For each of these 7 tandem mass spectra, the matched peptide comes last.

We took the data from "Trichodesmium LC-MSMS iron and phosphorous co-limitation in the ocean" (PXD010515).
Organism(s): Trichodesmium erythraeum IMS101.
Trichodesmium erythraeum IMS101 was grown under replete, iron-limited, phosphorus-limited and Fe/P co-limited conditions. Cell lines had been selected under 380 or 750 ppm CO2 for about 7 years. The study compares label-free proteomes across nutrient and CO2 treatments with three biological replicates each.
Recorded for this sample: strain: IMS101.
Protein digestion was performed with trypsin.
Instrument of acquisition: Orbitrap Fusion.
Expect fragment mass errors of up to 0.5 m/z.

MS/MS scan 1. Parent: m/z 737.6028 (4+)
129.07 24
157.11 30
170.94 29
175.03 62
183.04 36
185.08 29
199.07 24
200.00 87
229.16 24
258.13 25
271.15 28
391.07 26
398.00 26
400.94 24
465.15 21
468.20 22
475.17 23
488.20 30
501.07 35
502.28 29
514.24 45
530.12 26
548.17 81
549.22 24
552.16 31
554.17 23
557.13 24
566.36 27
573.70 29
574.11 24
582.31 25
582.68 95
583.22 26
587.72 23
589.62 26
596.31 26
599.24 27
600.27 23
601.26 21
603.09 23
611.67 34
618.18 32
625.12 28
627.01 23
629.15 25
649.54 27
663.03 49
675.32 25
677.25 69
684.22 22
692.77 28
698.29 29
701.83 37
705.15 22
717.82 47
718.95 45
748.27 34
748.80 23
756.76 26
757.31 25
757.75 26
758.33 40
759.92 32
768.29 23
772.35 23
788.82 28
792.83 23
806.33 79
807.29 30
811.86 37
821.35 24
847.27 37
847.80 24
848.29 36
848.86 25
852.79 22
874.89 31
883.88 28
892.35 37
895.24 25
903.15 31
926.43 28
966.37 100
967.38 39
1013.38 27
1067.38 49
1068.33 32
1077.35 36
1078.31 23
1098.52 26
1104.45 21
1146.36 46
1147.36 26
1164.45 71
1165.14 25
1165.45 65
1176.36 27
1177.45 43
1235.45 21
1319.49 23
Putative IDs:
* AQAETGEIKGHYLNVTAPTC(cam)EEMLER [99%]
Mods: carbamidomethylation on C20; Calculated mass: 2946.3852 Da; Mass error: -1.0 ppm; Backbone bonds with an ion: 12 of 25; Precursor neutral mass: 2946.382 Da; Order not fixed by the main ion series: A1-Q2, E4-T5, G6-N14, V15-T16, M23-E25
Ion assignments: 175.03 y1; 183.04 b2-NH3; 200.00 b2; 271.15 b3; 501.07 b5; 548.17 y4; 549.22 y4 M+1; 582.68 y9++; 618.18 y10++; 677.25 y5; 756.76 b14++; 772.35 a8; 806.33 y6; 807.29 y6 M+1; 892.35 b17++; 966.37 y7; 967.38 y7 M+1; 1067.38 y8; 1068.33 y8 M+1; 1104.45 b11-H2O; 1164.45 y9; 1235.45 y10; 1319.49 y11-NH3

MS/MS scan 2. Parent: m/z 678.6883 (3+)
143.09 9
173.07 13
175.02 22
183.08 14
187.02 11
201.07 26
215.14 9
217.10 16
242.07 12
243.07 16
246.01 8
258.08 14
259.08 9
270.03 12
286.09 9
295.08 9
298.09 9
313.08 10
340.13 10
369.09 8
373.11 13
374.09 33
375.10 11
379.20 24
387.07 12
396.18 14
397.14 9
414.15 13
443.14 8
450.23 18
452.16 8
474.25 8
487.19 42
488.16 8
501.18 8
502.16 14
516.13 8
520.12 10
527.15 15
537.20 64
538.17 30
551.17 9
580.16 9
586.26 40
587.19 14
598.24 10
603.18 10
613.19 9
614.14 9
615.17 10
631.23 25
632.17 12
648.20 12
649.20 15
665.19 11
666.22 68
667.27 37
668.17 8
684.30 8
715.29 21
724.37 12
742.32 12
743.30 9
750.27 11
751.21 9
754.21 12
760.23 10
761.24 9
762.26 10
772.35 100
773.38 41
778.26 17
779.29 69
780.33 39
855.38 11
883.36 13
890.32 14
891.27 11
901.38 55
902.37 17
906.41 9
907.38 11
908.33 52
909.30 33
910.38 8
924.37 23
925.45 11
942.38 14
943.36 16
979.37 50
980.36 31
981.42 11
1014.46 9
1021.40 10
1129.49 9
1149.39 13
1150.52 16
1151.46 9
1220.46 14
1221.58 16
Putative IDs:
* VTSPGGTTIAGIAELESAGFR [99%]
Mods: none; Calculated mass: 2033.0429 Da; Mass error: +0.1 ppm; Backbone bonds with an ion: 12 of 20; Protein match: Pyrroline-5-carboxylate reductase (proC, Q10V93); Taxon: Trichodesmium erythraeum; Precursor neutral mass: 2033.043 Da; Order not fixed by the main ion series: V1-T2, S3-I9, G19-F20
Ion assignments: 173.07 a2; 175.02 y1; 201.07 b2; 270.03 b3-H2O; 379.20 y3; 414.15 a5; 443.14 b10++; 450.23 y4; 520.12 y5-NH3; 537.20 y5; 538.17 y5 M+1; 648.20 y6-H2O; 649.20 y6-NH3; 666.22 y6; 762.26 y7-NH3; 779.29 y7; 780.33 y7 M+1; 890.32 y8-H2O; 908.33 y8; 909.30 y8 M+1; 924.37 b11-H2O; 925.45 b11-H2O M+1; 942.38 b11; 979.37 y9; 980.36 y9 M+1; 1220.46 y12

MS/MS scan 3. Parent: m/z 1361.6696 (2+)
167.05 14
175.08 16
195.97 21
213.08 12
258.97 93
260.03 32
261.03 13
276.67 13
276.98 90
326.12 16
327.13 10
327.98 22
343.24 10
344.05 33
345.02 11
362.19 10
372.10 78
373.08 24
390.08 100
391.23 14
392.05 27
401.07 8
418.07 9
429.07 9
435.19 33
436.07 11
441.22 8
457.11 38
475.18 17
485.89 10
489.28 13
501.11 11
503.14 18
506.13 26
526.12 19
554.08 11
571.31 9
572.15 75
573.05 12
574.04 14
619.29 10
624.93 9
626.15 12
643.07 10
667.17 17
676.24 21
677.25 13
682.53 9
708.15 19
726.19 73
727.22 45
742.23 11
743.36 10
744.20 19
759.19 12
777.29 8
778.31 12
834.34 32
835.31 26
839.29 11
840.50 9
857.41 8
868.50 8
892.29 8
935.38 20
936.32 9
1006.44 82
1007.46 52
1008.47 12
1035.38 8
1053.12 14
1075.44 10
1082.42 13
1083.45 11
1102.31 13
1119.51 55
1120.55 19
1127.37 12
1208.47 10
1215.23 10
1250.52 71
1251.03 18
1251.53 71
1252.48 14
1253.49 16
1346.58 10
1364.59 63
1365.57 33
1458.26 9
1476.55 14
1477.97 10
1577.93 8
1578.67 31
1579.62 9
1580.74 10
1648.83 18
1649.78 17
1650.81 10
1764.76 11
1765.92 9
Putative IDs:
* EM(ox)LLPDDEDATIIMIATGTGIAPYR [99%]
Mods: oxidation on M2; Calculated mass: 2721.3241 Da; Mass error: +0.2 ppm; Backbone bonds with an ion: 16 of 24; Protein match: Ferredoxin--NADP reductase (Tery_3658, Q10YF4); Taxon: Trichodesmium erythraeum; Precursor neutral mass: 2721.325 Da; Order not fixed by the main ion series: E1-M2, P5-D9, A10-I12, P23-Y24
Ion assignments: 175.08 y1; 258.97 b2-H2O; 276.98 b2; 362.19 a3; 372.10 b3-H2O; 373.08 b3-H2O M+1; 390.08 b3; 391.23 b3 M+1; 435.19 y3; 436.07 y3 M+1; 475.18 a4; 503.14 b4; 506.13 y4; 619.29 y5; 676.24 y6; 682.53 y13++; 777.29 y7; 834.34 y8; 935.38 y9; 936.32 y9 M+1; 1006.44 y10; 1007.46 y10 M+1; 1119.51 y11; 1120.55 y11 M+1; 1127.37 b10-H2O; 1250.52 y12; 1346.58 y13-NH3; 1648.83 y16; 1649.78 y16 M+1

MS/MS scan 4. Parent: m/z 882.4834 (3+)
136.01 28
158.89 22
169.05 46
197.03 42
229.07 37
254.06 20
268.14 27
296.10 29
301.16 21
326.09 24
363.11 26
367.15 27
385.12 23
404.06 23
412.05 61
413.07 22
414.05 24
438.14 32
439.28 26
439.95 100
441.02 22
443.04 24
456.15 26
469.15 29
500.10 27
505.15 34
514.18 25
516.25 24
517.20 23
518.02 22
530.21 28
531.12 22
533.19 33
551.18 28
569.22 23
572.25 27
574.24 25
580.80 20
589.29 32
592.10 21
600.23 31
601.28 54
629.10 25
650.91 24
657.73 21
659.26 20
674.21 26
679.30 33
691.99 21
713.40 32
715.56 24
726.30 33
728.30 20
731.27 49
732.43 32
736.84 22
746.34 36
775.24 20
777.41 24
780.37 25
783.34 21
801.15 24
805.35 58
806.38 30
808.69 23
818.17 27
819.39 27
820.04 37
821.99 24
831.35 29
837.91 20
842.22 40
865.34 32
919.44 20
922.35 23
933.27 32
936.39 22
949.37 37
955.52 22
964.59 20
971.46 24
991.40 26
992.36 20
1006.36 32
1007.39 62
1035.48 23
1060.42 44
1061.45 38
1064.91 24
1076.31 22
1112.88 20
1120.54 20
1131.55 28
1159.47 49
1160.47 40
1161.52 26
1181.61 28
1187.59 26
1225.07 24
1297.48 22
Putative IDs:
* HGPIALLDDQVPVVAIAMPGLVYEK [90%]
Mods: none; Calculated mass: 2644.4298 Da; Mass error: -0.6 ppm; Backbone bonds with an ion: 9 of 24; Protein match: Glutamine--fructose-6-phosphate aminotransferase [isomerizing] (glmS, Q119B0); Taxon: Trichodesmium erythraeum; Precursor neutral mass: 2644.428 Da; Order not fixed by the main ion series: H1-L6, L7-Q10, P12-V14, P19-G20, L21-K25
Ion assignments: 136.01 imm. Y; 326.09 y5++; 589.29 b6; 728.30 b14++; 805.35 y7; 806.38 y7 M+1; 820.04 b16++; 936.39 y8; 1007.39 y9; 1060.42 b10; 1120.54 y10; 1131.55 a11; 1159.47 b11; 1160.47 b11 M+1

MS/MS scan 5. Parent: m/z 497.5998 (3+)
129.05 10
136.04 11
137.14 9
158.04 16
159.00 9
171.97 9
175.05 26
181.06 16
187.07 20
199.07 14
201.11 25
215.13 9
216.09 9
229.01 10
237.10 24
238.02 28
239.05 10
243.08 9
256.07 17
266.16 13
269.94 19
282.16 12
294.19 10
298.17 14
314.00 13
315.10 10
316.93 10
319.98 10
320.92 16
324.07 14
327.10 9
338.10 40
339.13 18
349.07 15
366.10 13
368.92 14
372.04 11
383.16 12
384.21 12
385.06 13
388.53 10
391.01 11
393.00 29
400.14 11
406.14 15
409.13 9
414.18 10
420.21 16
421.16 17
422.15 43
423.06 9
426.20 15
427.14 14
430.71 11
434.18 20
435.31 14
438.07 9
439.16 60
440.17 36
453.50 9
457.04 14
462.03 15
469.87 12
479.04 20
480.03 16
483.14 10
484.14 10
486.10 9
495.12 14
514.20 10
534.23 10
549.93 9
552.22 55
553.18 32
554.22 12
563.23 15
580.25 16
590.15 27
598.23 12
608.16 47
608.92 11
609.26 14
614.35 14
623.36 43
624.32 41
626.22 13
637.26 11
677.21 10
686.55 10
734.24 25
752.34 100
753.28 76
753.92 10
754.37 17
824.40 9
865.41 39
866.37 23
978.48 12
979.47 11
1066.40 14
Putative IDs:
* AGEGPTLIEALTYR [99%]
Mods: none; Calculated mass: 1489.7777 Da; Mass error: -0.1 ppm; Backbone bonds with an ion: 9 of 13; Protein match: Pyruvate dehydrogenase E1 component subunit alpha (pdhA, Q10UV4); Taxon: Trichodesmium erythraeum; Precursor neutral mass: 1489.778 Da; Order not fixed by the main ion series: A1-G2, E3-T6
Ion assignments: 129.05 b2; 136.04 imm. Y; 158.04 y1-NH3 or b4++; 175.05 y1; 338.10 y2; 421.16 y3-H2O; 422.15 y3-NH3; 423.06 y3-NH3 M+1; 439.16 y3; 495.12 b6-H2O; 534.23 y4-H2O; 552.22 y4; 623.36 y5; 626.22 b7; 752.34 y6; 865.41 y7; 866.37 y7 M+1; 978.48 y8

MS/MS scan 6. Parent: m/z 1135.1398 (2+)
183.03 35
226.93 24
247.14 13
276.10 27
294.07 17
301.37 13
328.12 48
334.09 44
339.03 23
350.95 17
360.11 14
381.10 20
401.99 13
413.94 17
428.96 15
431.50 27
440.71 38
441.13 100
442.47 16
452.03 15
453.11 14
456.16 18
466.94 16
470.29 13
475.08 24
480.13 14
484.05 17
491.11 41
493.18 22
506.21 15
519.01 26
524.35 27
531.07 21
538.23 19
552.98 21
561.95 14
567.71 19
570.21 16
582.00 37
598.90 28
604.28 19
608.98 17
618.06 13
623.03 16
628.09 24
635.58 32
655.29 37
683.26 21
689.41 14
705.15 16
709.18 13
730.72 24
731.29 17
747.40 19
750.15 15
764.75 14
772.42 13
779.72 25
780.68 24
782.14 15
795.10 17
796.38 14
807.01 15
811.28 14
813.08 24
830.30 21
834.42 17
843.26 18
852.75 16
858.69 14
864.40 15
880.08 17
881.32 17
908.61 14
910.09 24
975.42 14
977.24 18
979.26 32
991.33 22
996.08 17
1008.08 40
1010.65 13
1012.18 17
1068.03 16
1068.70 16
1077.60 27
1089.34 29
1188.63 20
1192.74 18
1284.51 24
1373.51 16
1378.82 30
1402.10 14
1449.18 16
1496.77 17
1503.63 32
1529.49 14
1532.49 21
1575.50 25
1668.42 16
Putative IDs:
* DVLLLDVTPLSVGLETIGGVMK [90%]
Mods: none; Calculated mass: 2268.2651 Da; Mass error: -0.0 ppm; Backbone bonds with an ion: 7 of 21; Protein match: Chaperone protein DnaK (dnaK, Q10XJ2); Taxon: Trichodesmium erythraeum; Precursor neutral mass: 2268.265 Da; Order not fixed by the main ion series: V2-L3, L5-L14, G18-K22
Ion assignments: 328.12 b3; 360.11 y3-NH3; 441.13 b4; 491.11 y5; 604.28 y6; 705.15 y7; 834.42 y8; 1077.60 y21++

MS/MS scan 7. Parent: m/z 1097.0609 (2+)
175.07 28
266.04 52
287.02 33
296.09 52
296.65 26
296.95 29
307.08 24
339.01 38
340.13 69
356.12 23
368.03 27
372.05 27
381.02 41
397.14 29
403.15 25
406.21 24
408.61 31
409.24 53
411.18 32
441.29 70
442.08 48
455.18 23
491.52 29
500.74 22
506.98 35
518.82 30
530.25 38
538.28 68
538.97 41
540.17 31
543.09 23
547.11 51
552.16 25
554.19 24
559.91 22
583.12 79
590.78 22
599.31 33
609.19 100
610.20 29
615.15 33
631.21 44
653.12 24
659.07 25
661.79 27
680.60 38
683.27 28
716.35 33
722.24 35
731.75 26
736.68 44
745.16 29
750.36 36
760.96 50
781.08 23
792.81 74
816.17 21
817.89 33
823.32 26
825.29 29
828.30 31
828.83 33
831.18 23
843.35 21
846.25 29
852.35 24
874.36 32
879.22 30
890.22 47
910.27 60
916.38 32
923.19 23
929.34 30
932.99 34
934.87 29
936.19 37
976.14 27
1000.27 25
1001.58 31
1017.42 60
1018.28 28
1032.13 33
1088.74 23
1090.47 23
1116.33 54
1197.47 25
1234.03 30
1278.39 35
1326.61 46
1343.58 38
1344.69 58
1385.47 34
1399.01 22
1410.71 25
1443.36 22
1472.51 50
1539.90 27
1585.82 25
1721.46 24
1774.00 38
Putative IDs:
* (pyro)-QSPLEALQNLVQNLDEKDR [99%]
Mods: cyclisation to pyroglutamate on the N-terminus; Calculated mass: 2192.1073 Da; Mass error: -0.0 ppm; Backbone bonds with an ion: 10 of 18; Protein match: FIST C-domain domain-containing protein (Tery_3390, Q10Z33); Taxon: Trichodesmium erythraeum; Precursor neutral mass: 2192.107 Da; Order not fixed by the main ion series: Q1-P3, N9-L10, Q12-D15, E16-D18
Ion assignments: 175.07 y1; 296.09 b3; 409.24 b4; 538.28 b5; 547.11 y4; 609.19 b6; 610.20 b6 M+1; 722.24 b7; 736.68 y12++; 792.81 y13++; 828.30 y14++; 1017.42 y8; 1018.28 y8 M+1; 1116.33 y9; 1343.58 y11